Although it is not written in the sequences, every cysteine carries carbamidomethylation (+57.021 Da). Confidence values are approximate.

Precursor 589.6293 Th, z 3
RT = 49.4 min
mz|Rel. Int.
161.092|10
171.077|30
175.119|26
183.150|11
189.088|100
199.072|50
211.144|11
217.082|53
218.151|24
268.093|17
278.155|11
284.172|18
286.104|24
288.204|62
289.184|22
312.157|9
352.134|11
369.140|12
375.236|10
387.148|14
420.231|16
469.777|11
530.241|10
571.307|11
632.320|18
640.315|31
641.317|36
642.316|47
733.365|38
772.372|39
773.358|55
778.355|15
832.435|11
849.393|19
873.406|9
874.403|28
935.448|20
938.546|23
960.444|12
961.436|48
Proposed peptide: KDLVDGSGYVTGYQHK
Posterior probability: 0.90
Lower-ranked matches: none in contention
Modified residues: none
Elemental formula: C78H119N21O26
Monoisotopic mass: 1765.8635 Da
Error: +1.4 ppm
Explained intensity: 15%
Cleavages seen: 6 of 15
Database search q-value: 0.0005
Protein match: Tubulin polymerization-promoting protein homolog (101741645, A0A8R1WNF3)
Location: 183-198
Observed mass: 1765.866 Da
Residues whose order the peaks leave open: K1-D5, G6-G8, G12-Q14, H15-K16
Fragment ions:
ion	m/z
y2	284.172
b5	571.307
y5	632.320
y6	733.365
b8	772.372
y7	832.435
b9	935.448

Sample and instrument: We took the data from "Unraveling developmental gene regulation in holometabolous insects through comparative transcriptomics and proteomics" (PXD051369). The sample was taken from Bombyx mori. Sample details: material: whole animal; time: pupa, day 3 post-pupation; stage: pupa. The peptides result from digestion with trypsin. For these measurements the instrument was Orbitrap Exploris 480 and fragmentation was done by HCD.